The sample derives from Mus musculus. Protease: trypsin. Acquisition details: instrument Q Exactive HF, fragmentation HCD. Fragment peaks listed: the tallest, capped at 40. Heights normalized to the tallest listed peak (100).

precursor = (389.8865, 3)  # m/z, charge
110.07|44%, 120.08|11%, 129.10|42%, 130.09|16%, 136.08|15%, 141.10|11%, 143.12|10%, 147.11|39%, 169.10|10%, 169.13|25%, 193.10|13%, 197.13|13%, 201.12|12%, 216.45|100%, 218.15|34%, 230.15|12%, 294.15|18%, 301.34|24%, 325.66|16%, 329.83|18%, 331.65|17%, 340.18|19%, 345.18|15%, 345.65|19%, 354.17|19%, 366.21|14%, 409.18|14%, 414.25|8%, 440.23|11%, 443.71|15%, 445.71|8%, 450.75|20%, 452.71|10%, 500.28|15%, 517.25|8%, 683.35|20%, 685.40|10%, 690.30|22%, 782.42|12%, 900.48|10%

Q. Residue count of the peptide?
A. It has 11 residues.

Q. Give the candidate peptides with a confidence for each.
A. APVSQPRVDAK
Certainty: very strong
Not ruled out: none in contention

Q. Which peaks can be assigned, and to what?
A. y1-H2O (129.10); y1-NH3 (130.09); a2 (141.10); y1 (147.11); b2 (169.10); y2-NH3 (201.12); y2 (218.15); y10+++ (366.21); y8++ (450.75); y9++ (500.28); y6 (685.40)